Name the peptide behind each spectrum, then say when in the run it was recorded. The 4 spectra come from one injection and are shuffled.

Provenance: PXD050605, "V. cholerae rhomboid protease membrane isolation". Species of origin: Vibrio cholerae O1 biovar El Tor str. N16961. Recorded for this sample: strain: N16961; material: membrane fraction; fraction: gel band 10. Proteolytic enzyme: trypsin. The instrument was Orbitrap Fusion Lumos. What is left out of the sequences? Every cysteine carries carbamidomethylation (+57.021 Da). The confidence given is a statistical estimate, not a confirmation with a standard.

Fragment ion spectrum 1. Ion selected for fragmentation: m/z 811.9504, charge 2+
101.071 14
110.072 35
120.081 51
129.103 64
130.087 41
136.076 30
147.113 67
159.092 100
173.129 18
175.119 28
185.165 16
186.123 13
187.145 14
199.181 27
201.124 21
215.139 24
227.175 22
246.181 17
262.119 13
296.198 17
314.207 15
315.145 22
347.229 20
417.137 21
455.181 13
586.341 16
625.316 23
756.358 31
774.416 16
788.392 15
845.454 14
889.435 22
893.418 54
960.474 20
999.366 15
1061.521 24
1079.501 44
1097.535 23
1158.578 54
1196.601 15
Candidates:
#1 LLSIVDHATSPWGVK (0.98)
Peak annotations:
101.071 14 unassigned
110.072 35 imm. H
120.081 51 unassigned
129.103 64 y1-H2O
130.087 41 y1-NH3
136.076 30 unassigned
147.113 67 y1
159.092 100 imm. W
173.129 18 unassigned
175.119 28 unassigned
185.165 16 unassigned
186.123 13 unassigned
187.145 14 unassigned
199.181 27 a2
201.124 21 unassigned
215.139 24 unassigned
227.175 22 b2
246.181 17 y2
262.119 13 unassigned
296.198 17 b3-H2O
314.207 15 b3
315.145 22 unassigned
347.229 20 unassigned
417.137 21 unassigned
455.181 13 unassigned
586.341 16 y5
625.316 23 unassigned
756.358 31 unassigned
774.416 16 y7
788.392 15 unassigned
845.454 14 y8
889.435 22 unassigned
893.418 54 unassigned
960.474 20 unassigned
999.366 15 unassigned
1061.521 24 unassigned
1079.501 44 unassigned
1097.535 23 y10
1158.578 54 unassigned
1196.601 15 y11
Eluted at 21.7 min

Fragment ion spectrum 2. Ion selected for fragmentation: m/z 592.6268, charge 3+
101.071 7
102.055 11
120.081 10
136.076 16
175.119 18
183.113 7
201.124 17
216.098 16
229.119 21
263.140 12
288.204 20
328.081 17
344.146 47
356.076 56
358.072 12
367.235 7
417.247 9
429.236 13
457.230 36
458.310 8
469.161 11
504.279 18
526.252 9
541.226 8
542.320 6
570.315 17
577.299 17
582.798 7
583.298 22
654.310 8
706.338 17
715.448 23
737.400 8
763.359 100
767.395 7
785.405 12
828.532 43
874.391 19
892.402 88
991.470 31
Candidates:
#1 IDDLLSQVEGDSSELR (0.99)
Peak annotations:
101.071 7 imm. Q
102.055 11 imm. E
120.081 10 unassigned
136.076 16 unassigned
175.119 18 y1
183.113 7 unassigned
201.124 17 a2
216.098 16 internal-SQ
229.119 21 b2
263.140 12 unassigned
288.204 20 y2
328.081 17 unassigned
344.146 47 b3
356.076 56 unassigned
358.072 12 unassigned
367.235 7 unassigned
417.247 9 y3
429.236 13 a4
457.230 36 b4
458.310 8 unassigned
469.161 11 unassigned
504.279 18 y4
526.252 9 unassigned
541.226 8 unassigned
542.320 6 a5
570.315 17 b5
577.299 17 unassigned
582.798 7 unassigned
583.298 22 unassigned
654.310 8 unassigned
706.338 17 y6
715.448 23 unassigned
737.400 8 unassigned
763.359 100 y7
767.395 7 b7-H2O
785.405 12 b7
828.532 43 unassigned
874.391 19 y8-H2O
892.402 88 y8
991.470 31 y9
Eluted at 22.8 min

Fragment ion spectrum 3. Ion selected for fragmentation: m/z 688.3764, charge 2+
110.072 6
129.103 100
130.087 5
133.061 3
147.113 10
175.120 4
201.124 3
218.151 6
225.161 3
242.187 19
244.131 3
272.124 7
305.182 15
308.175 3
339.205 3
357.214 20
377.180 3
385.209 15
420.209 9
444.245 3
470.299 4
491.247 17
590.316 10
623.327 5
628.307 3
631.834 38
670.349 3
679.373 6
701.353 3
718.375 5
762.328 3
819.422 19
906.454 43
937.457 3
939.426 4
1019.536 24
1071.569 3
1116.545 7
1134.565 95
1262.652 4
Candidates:
#1 IKDLSTQVADSAK (0.99)
Peak annotations:
110.072 6 unassigned
129.103 100 y1-H2O
130.087 5 y1-NH3
133.061 3 unassigned
147.113 10 y1
175.120 4 unassigned
201.124 3 y2-NH3
218.151 6 y2
225.161 3 b2-NH3
242.187 19 b2
244.131 3 internal-KD
272.124 7 unassigned
305.182 15 y3
308.175 3 unassigned
339.205 3 b3-H2O
357.214 20 b3
377.180 3 unassigned
385.209 15 b7-NH3 2+
420.209 9 y4
444.245 3 internal-KDLS
470.299 4 b4
491.247 17 y5
590.316 10 y6
623.327 5 unassigned
628.307 3 unassigned
631.834 38 y12 2+
670.349 3 unassigned
679.373 6 p-H2O 2+
701.353 3 y7-NH3
718.375 5 y7
762.328 3 unassigned
819.422 19 y8
906.454 43 y9
937.457 3 unassigned
939.426 4 unassigned
1019.536 24 y10
1071.569 3 b10
1116.545 7 y11-H2O
1134.565 95 y11
1262.652 4 y12
Eluted at 14.7 min

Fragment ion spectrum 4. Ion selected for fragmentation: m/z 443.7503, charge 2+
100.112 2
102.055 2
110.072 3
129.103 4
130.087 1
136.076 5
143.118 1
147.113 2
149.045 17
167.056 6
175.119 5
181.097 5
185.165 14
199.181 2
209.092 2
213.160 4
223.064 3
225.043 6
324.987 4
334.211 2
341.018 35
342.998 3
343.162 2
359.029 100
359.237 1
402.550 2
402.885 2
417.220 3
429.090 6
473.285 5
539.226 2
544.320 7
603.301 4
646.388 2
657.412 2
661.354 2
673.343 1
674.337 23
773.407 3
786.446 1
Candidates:
#1 LVAWNQR (0.99)
Peak annotations:
100.112 2 unassigned
102.055 2 unassigned
110.072 3 unassigned
129.103 4 unassigned
130.087 1 unassigned
136.076 5 unassigned
143.118 1 unassigned
147.113 2 unassigned
149.045 17 unassigned
167.056 6 unassigned
175.119 5 y1
181.097 5 unassigned
185.165 14 a2
199.181 2 unassigned
209.092 2 unassigned
213.160 4 b2
223.064 3 unassigned
225.043 6 unassigned
324.987 4 unassigned
334.211 2 unassigned
341.018 35 unassigned
342.998 3 unassigned
343.162 2 unassigned
359.029 100 unassigned
359.237 1 unassigned
402.550 2 unassigned
402.885 2 unassigned
417.220 3 y3
429.090 6 unassigned
473.285 5 unassigned
539.226 2 unassigned
544.320 7 unassigned
603.301 4 y4
646.388 2 unassigned
657.412 2 unassigned
661.354 2 unassigned
673.343 1 unassigned
674.337 23 y5
773.407 3 y6
786.446 1 unassigned
Eluted at 15.9 min